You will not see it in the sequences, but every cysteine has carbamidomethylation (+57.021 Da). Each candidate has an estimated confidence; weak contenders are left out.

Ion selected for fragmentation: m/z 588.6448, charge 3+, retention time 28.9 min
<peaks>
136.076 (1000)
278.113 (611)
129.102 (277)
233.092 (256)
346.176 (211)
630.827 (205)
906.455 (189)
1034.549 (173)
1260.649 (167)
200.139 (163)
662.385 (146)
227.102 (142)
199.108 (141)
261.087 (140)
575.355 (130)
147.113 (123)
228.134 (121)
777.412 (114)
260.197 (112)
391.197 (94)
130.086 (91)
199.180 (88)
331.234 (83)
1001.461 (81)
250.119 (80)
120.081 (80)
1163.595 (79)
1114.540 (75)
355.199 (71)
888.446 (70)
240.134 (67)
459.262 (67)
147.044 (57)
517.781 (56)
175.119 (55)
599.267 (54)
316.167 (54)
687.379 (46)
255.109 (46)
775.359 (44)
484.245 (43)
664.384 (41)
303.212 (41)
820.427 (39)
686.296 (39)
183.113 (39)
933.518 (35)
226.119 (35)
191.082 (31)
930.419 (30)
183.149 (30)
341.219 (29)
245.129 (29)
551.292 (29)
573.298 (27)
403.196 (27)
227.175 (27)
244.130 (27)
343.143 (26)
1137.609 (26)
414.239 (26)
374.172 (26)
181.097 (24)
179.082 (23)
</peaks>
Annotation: 147.113 -> y1 +K | 260.197 -> y2 +L | 331.234 -> y3 +A | 575.355 -> y5 +PF | 662.385 -> y6 +S | 777.412 -> y7 +D | 906.455 -> y8 +E | 1034.549 -> y9 +K | 517.781 -> y9 2+ | 1163.595 -> y10 +E | 1260.649 -> y11 +P | 630.827 -> y11 2+ | 278.113 -> b2 +YN | 391.197 -> b3 +I | 129.102 -> y1-H2O | 130.086 -> y1-NH3 | 888.446 -> y8-H2O | 573.298 -> y10-H2O 2+ | 261.087 -> b2-NH3 | 374.172 -> b3-NH3 | 250.119 -> a2 | 199.108 -> internal-PE-CO | 199.180 -> internal-IL-CO | 200.139 -> internal-NI-CO | 227.102 -> internal-PE | 227.175 -> internal-IL | 228.134 -> internal-NI | 245.129 -> internal-PF | 316.167 -> internal-PFA | 341.219 -> internal-NIL | 355.199 -> internal-PEK | 403.196 -> internal-SPFA | 599.267 -> internal-PEKED | 686.296 -> internal-PEKEDS | 120.081 -> Imm-F | 136.076 -> Imm-Y
Rank 1: YNILPEKEDSPFALK
P(correct): 0.99
Also possible: none found
Monoisotopic mass: 1762.9142 Da; Precursor error: -0.9 ppm; Explained intensity: 77%; Backbone bonds with an ion: 12 of 14; Protein match: Pregnancy zone protein (PZP, P20742); Location: 1336-1350; Species: Homo sapiens; Residues whose order the peaks leave open: Y1-N2, P11-F12

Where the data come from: The biological material was derived from Homo sapiens. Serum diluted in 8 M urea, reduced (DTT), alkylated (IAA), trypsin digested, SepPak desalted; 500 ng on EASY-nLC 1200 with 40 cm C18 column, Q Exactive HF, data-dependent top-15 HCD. Digestion of the proteins employed trypsin. For these measurements the instrument was Q Exactive HF and fragmentation was done by HCD.